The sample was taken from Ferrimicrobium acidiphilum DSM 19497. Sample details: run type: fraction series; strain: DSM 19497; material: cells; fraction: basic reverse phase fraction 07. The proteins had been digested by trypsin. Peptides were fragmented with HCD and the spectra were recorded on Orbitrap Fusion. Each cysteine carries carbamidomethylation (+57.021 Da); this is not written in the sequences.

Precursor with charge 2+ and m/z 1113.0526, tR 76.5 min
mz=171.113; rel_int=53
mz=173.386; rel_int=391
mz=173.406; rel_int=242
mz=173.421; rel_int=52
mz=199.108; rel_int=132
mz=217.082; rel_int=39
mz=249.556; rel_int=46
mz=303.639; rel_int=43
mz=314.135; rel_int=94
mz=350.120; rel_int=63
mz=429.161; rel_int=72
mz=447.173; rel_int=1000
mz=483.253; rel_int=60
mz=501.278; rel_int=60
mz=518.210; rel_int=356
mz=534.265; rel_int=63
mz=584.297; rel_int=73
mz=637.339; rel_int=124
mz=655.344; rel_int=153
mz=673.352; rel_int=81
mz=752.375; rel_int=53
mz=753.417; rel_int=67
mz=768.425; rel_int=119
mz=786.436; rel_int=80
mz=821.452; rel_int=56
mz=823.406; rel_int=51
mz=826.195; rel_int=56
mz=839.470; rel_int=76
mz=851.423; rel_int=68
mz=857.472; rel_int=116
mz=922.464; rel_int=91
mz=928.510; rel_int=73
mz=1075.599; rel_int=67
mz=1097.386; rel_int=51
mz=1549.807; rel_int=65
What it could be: no reliable match
Neutral mass: 2224.091 Da